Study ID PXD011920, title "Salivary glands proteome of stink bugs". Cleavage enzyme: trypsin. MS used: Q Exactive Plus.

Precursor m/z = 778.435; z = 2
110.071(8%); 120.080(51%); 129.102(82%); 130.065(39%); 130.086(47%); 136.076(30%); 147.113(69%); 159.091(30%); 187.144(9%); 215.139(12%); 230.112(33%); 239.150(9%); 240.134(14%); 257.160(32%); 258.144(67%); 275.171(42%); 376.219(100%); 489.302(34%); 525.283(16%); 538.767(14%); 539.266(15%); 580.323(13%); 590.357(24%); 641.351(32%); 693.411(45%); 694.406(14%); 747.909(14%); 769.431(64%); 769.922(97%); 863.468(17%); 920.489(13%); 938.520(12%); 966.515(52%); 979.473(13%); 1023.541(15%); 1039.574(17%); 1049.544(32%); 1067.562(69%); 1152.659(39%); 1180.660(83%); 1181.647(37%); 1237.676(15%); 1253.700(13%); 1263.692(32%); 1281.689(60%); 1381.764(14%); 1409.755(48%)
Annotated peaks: {"147.11": "y1", "275.17": "y2", "376.22": "y3", "489.30": "y4", "590.36": "y5", "863.47": "y7", "580.32": "b4", "693.41": "b5", "966.52": "b7", "1067.56": "b8", "1180.66": "b9", "1281.69": "b10", "641.35": "b10++", "1409.76": "b11", "129.10": "y1-H2O", "130.09": "y1-NH3", "257.16": "y2-H2O", "258.14": "y2-NH3", "1381.76": "y11-H2O", "1049.54": "b8-H2O", "525.28": "b8-H2O++", "1263.69": "b10-H2O", "938.52": "a7", "1039.57": "a8", "1152.66": "a9", "1253.70": "a10", "769.43": "parent-H2O++", "769.92": "parent-NH3++", "187.14": "internal TL-CO", "215.14": "internal TL", "230.11": "internal TQ", "120.08": "F immonium", "136.08": "Y immonium", "159.09": "W immonium"}
Ranked matches:
1) RYFLLSWTLTQK | secure
Intensity explained: 87% | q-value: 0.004 | Observed mass: 1554.855 Da